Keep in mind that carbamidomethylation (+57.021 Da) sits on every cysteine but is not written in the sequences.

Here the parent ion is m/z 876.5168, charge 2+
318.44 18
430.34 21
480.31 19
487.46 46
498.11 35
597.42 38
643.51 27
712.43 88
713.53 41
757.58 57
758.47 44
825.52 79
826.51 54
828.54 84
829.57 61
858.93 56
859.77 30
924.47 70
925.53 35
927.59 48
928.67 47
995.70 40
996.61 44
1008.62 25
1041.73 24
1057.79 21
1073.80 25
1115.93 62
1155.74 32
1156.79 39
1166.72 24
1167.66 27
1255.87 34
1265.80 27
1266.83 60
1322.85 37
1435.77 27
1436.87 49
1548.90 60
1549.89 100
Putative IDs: {"(+26.02)-LGTSIVDIVANGVGLLGK": "90%"}
Calculated mass: 1751.0193 Da; Precursor mass error: -0.1 ppm; Intensity explained: 56%; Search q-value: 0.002; Protein match: Phenol-soluble modulin beta 2 (NWMN_2620, A0A0H3KSC6); Taxon: Staphylococcus aureus
Interpreted peaks: 712.43 [b7], 828.54 [y9], 825.52 [b8], 924.47 [b9], 1548.90 [b16], 757.58 [y8], 826.51 [b8 iso1], 927.59 [y10], 487.46 [y5], 713.53 [b7 iso1], 995.70 [b10], 597.42 [b6], 1322.85 [b14], 925.53 [b9 iso1], 498.11 [b5], 1155.74 [y12], 1435.77 [b15], 1265.80 [b13], 643.51 [y7], 1166.72 [b12], 430.34 [y4], 480.31 [b5-H2O]

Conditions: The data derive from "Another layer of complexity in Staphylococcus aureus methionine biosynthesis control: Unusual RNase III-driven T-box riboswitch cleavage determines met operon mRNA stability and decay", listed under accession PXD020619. The sample material stems from Staphylococcus aureus subsp. aureus str. Newman. Recorded for this sample: strain: Newman; material: cells; medium: chemically defined medium without methionine; treatment: methionine addition after methionine deprivation; dose: 10 mM methionine. The digest was prepared with trypsin. Low-resolution MS/MS; allow 0.5 m/z on fragment masses.